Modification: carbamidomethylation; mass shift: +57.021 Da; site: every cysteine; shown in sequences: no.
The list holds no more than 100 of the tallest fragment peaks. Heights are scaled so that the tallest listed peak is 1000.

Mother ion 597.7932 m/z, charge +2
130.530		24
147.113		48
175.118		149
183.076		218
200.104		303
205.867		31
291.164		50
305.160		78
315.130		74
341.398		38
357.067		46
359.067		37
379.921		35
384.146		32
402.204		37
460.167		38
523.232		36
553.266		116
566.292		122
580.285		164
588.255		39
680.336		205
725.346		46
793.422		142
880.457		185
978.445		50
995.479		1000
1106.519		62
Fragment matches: 147.113: y_1, 183.076: b_2-NH3, 200.104: b_2, 291.164: y_3, 315.130: b_3, 384.146: b_4-H2O, 553.266: y_10-H2O++, 566.292: y_5, 680.336: y_6, 793.422: y_7, 880.457: y_8, 978.445: y_9-NH3, 995.479: y_9, 1106.519: y_10-NH3
Best match: AQDSLNFQGSK (prob. 99%)
PTMs: none
Formula: C50H79N15O19
Calculated monoisotopic mass: 1193.5677 Da
Mass error: +3.5 ppm
Intensity explained: 77%
Backbone bonds with an ion: 7 of 10
Residues whose order the peaks leave open: A1-Q2, F7-Q8, G9-S10

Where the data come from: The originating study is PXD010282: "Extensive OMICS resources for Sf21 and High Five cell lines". The study's record names Spodoptera frugiperda and Trichoplusia ni. Sample details: strain: High Five; material: cells; extract: tryptic peptides, high pH reversed-phase prefractionated; method: MaxQuant Andromeda peak list, HCD FTMS. Digestion enzyme: trypsin. Fragments with a clear isotope pattern were recalculated as singly charged ions.